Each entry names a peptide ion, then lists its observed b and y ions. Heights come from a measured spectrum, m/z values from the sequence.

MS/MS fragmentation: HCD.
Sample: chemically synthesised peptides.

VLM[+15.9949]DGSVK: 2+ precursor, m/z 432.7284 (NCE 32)
147.113   13 = y1+ / 213.160   21 = b2+ / 246.181   9 = y2+ / 326.652   2 = y6++ / 333.213   6 = y3+ /
383.194   24 = y7++ / 390.235   32 = y4+ / 505.262   39 = y5+ / 619.276   2 = b6+ / 652.297   100 = y6+ /
765.381   45 = y7+

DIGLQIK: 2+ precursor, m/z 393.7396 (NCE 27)
147.113   3 = y1+ / 229.118   10 = b2+ / 260.197   10 = y2+ / 286.140   3 = b3+ / 388.255   4 = y3+ /
501.340   4 = y4+ / 558.361   100 = y5+

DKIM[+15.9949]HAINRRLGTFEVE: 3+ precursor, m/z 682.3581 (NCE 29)
148.060   88 = y1+ / 244.129   31 = b2+ / 247.129   28 = y2+ / 357.213   22 = b3+ / 626.341   3 = b10++ /
667.365   12 = y11++ / 702.883   16 = y12++ / 771.413   44 = y13++ / 835.451   9 = b14++ / 844.930   59 = y14++ /
899.973   100 = b15++ / 901.473   75 = y15++ / 949.507   31 = b16++ / 950.494   9 = y8+

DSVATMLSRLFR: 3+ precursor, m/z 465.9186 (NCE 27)
175.119   2 = y1+ / 203.066   8 = b2+ / 302.135   2 = b3+ / 396.248   2 = y6++ / 461.768   5 = y7++ /
512.292   28 = y8++ / 547.811   100 = y9++ / 597.345   39 = y10++ / 640.861   2 = y11++

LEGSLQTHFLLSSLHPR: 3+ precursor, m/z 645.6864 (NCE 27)
243.134   31 = b2+ / 272.172   8 = y2+ / 300.155   2 = b3+ / 348.693   2 = y6++ / 387.187   2 = b4+ /
405.235   2 = y7++ / 409.231   6 = y3+ / 507.256   3 = b9++ / 522.315   3 = y4+ / 563.798   3 = b10++ /
603.841   3 = y10++ / 609.347   5 = y5+ / 628.330   1 = b6+ / 654.365   5 = y11++ / 696.379   14 = y6+ /
718.394   5 = y12++ / 774.936   7 = y13++ / 809.463   9 = y7+ / 818.452   6 = y14++ / 846.963   100 = y15++ /
911.484   29 = y16++ / 922.547   5 = y8+ / 1013.505   1 = b9+ / 1069.615   4 = y9+ / 1126.589   2 = b10+ /
1206.674   2 = y10+

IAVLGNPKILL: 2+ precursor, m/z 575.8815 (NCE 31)
132.102   75 = y1+ / 185.128   100 = b2+ / 245.186   11 = y2+ / 284.197   59 = b3+ / 568.345   6 = b6+ /
583.418   46 = y5+ / 697.461   8 = y6+ / 754.482   43 = y7+ / 793.493   9 = b8+ / 867.566   41 = y8+ /
906.577   36 = b9+ / 966.635   26 = y9+ / 1019.661   6 = b10+ / 1037.672   12 = y10+

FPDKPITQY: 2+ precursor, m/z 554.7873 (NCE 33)
182.081   91 = y1+ / 245.128   19 = b2+ / 310.140   13 = y2+ / 360.155   8 = b3+ / 400.221   4 = b7++ /
411.187   7 = y3+ / 464.250   11 = b8++ / 481.253   100 = y8++ / 488.250   24 = b4+ / 524.271   5 = y4+ /
621.324   33 = y5+ / 698.387   24 = b6+ / 749.419   14 = y6+ / 799.435   28 = b7+ / 864.446   44 = y7+ /
927.493   21 = b8+ / 961.499   50 = y8+

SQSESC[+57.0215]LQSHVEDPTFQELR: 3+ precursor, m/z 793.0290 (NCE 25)
175.119   2 = y1+ / 216.098   41 = b2+ / 288.203   2 = y2+ / 303.130   4 = b3+ / 432.173   2 = b4+ /
445.740   4 = y7++ / 545.304   2 = y4+ / 685.839   2 = y11++ / 692.373   2 = y5+ / 729.355   5 = y12++ /
744.307   2 = b13++ / 793.384   49 = y13++ / 849.926   7 = y14++ / 890.473   19 = y7+ / 929.941   9 = y15++ /
973.457   27 = y16++ / 1005.500   6 = y8+ / 1037.979   18 = y17++ / 1081.495   100 = y18++ / 1134.543   6 = y9+ /
1233.611   3 = y10+ / 1370.670   2 = y11+ / 1457.702   1 = y12+

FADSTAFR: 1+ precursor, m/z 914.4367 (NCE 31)
175.119   31 = y1+ / 219.113   6 = b2+ / 322.187   5 = y2+ / 334.140   9 = b3+ / 393.224   3 = y3+ /
522.219   4 = b5+ / 581.304   100 = y5+ / 593.257   8 = b6+ / 696.331   6 = y6+

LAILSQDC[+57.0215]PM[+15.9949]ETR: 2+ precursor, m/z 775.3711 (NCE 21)
175.119   8 = y1+ / 185.128   18 = b2+ / 276.167   15 = y2+ / 298.213   85 = b3+ / 405.209   7 = y3+ /
411.297   38 = b4+ / 498.329   15 = b5+ / 526.710   4 = y8++ / 552.245   2 = y4+ / 570.226   16 = y9++ /
626.387   14 = b6+ / 626.768   54 = y10++ / 649.297   51 = y5+ / 683.310   59 = y11++ / 718.829   7 = y12++ /
741.414   19 = b7+ / 809.328   36 = y6+ / 901.445   17 = b8+ / 924.355   44 = y7+ / 1052.414   37 = y8+ /
1139.446   100 = y9+ / 1145.533   3 = b10+ / 1252.530   30 = y10+ / 1274.576   4 = b11+ / 1365.614   3 = y11+ /
1375.623   4 = b12+

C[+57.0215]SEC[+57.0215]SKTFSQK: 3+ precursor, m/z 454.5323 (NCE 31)
147.113   41 = y1+ / 248.070   21 = b2+ / 275.171   5 = y2+ / 362.203   40 = y3+ / 377.113   23 = b3+ /
413.227   18 = y7++ / 493.242   83 = y8++ / 509.272   33 = y4+ / 557.763   46 = y9++ / 601.280   100 = y10++ /
608.242   4 = b10++ / 610.320   65 = y5+ / 738.414   12 = y6+ / 825.446   16 = y7+ / 985.477   14 = y8+

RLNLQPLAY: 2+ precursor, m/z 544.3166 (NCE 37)
182.081   29 = y1+ / 249.163   3 = b4++ / 253.118   12 = y2+ / 313.193   10 = b5++ / 361.719   3 = b6++ /
384.235   15 = b3+ / 463.255   3 = y4+ / 497.319   21 = b4+ / 625.378   100 = b5+ / 722.431   2 = b6+ /
835.515   16 = b7+ / 906.552   8 = b8+